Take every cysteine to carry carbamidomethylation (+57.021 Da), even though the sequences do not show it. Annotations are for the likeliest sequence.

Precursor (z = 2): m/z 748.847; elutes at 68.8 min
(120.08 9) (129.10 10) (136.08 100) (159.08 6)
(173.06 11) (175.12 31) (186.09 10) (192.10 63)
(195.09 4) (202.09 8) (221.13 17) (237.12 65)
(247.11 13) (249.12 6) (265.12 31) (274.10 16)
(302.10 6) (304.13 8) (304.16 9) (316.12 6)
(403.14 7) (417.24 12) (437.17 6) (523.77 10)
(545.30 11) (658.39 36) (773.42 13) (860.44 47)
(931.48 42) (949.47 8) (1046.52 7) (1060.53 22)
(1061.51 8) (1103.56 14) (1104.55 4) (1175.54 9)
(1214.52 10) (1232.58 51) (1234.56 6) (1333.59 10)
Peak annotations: 175.12 y1 +R | 304.16 y2 +E | 417.24 y3 +L | 545.30 y4 +Q | 658.39 y5 +L | 773.42 y6 +D | 860.44 y7 +S | 931.48 y8 +A | 1060.53 y9 +E | 1175.54 y10 +D | 1232.58 y11 +G | 265.12 b2 +YT | 437.17 b4 +GD | 247.11 b2-H2O | 304.13 b3-H2O | 237.12 a2 | 159.08 int TG | 173.06 int GD | 274.10 int TGD | 302.10 int GDE | 316.12 int DEA | 403.14 int TGDE | 136.08 imm Y
Rank 1: YTGDEASDLQLER
Estimated probability: 99%
Modified residues: none
Calculated mass: 1495.6791 Da
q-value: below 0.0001
Precursor neutral mass: 1495.679 Da
Order taken from the database: Y1-T2

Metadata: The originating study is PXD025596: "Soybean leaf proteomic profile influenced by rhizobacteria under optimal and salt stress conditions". Derived from Glycine max. Sample conditions: material: leaf; setting: growth chamber, vermiculite; time: 28 days after planting. Digestion of the proteins employed trypsin. The spectra were recorded on Q Exactive HF.